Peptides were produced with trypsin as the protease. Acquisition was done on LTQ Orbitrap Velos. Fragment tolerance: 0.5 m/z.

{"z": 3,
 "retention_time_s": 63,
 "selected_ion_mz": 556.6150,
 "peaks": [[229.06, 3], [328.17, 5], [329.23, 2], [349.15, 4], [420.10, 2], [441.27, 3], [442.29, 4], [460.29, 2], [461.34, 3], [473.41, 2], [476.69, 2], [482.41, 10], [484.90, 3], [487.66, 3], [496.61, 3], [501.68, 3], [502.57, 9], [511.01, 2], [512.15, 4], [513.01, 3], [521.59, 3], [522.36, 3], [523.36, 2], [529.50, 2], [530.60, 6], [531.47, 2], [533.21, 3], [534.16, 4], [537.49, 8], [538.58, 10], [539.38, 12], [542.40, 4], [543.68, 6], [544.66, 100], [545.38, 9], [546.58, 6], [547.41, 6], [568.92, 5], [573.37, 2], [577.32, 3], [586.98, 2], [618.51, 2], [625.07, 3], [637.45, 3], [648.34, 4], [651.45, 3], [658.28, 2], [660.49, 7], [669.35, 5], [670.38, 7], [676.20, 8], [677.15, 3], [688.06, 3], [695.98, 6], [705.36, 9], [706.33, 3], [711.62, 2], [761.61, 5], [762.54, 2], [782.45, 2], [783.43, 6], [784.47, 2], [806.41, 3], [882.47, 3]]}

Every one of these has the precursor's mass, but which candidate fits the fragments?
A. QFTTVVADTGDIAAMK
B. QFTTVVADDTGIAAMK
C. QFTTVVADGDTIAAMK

(A)
Match counts for b and y ions: 11 for A, 9 for B and 9 for C.

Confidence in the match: 99%
Ion assignments: b9^2+ = 482.41 | y5 = 533.21 | b5 = 577.32 | b6 = 676.20 | b6 isotope = 677.15 | y7 = 705.36 | y7 isotope = 706.33 | y8 = 806.41